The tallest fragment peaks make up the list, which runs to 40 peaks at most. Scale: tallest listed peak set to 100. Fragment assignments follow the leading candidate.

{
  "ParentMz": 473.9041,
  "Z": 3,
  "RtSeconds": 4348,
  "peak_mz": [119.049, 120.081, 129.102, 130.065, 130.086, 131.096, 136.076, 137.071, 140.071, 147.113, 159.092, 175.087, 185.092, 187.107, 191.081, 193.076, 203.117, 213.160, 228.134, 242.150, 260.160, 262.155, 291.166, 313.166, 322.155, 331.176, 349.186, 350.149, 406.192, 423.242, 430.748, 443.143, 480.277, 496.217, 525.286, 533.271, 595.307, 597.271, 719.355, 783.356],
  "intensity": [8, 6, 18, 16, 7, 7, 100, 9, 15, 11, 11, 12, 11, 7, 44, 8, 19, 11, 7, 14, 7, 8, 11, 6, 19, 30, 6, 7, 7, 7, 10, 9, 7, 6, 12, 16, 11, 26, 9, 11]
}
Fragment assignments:
129.102	y1-H2O
130.086	y1-NH3
147.113	y1
187.107	y2-NH3
291.166	y3
406.192	y4
430.748	y8²⁺
443.143	b4-H2O
480.277	y9²⁺
595.307	y11²⁺
Sequences that fit:
- ETDDVLNKVDSGK	90%
Calculated mass: 1418.6889 Da | Precursor error: +1.1 ppm

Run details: Material from Physcomitrium patens was analysed. Experimental condition: material: protonema; treatment: high light; time: 1 h; mixed genotypes: wild type background (plastid roGFP2 sensor line) and gr1 knockout. Enzyme used for proteolysis: trypsin. Fragmentation: HCD; instrument: Q Exactive.